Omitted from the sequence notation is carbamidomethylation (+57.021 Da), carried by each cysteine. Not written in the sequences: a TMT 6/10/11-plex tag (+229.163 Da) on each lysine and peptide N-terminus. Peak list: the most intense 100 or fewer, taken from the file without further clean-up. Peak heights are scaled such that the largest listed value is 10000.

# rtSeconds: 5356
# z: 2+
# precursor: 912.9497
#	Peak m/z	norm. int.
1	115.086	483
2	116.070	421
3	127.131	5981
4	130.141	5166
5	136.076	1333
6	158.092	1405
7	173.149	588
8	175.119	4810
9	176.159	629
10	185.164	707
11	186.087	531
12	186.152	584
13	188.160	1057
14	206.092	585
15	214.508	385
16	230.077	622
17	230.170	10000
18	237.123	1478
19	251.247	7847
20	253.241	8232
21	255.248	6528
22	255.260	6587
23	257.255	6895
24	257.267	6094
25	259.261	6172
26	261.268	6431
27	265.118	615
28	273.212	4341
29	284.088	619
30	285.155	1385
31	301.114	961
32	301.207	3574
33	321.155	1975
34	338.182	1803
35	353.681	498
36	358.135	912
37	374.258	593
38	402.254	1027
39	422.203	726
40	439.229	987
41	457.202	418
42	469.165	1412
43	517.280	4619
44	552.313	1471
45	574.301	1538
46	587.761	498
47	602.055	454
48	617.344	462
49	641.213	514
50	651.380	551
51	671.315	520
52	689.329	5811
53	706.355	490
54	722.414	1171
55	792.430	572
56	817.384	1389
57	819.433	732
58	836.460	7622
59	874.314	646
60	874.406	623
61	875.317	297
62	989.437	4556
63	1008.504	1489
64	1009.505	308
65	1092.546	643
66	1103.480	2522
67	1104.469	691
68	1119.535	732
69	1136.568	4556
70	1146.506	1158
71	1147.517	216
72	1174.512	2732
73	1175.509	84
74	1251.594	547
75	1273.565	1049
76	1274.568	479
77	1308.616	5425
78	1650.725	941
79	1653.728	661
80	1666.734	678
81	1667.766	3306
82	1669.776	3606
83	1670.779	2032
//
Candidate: ATDGDQGDNAVITYR (prob. 99%)
PTMs: only the fixed ones | Formula: C73[13C]4H122N21[15N]O29 | Matched intensity: 55% | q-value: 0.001 | Source protein: Cadherin EGF LAG seven-pass G-type receptor 1 (MGAL_10B058960, A0A8B6F1B6) | Residues: 401-415 | Neutral mass: 1823.885 Da
Peak annotations: 230.170: intact tag | 836.460: y7 | 127.131: reporter ion | 689.329: b5 | 1308.616: y12 | 130.141: reporter ion | 175.119: y1 | 517.280: b3 | 989.437: b8 | 1136.568: y10 | 273.212: a1 | 301.207: b1 | 1174.512: b10 | 1103.480: b9 | 321.155: y2-NH3 | 338.182: y2 | 574.301: b4 | 1008.504: y9 | 237.123: internal-TY-CO | 552.313: y4 | 158.092: y1-NH3 | 817.384: b6 | 285.155: internal-NAV | 136.076: imm(Y) | 722.414: y6 | 402.254: b2 | 439.229: y3 | 301.114: internal-GDQ | 358.135: internal-GDQG | 819.433: y7-NH3 | 1119.535: y10-NH3 | 422.203: y3-NH3 | 874.406: b7 | 230.077: internal-DN | 265.118: internal-TY | 374.258: a2 | 651.380: y5 | 1251.594: y11 | 186.087: internal-QG | 671.315: b5-H2O | 1009.505: y9 13C | 1175.509: b10 13C

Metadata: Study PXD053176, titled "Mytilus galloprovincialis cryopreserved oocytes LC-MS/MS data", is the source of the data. Material from Mytilus galloprovincialis was analysed. Enzyme: trypsin. These spectra were measured on LTQ Orbitrap Elite.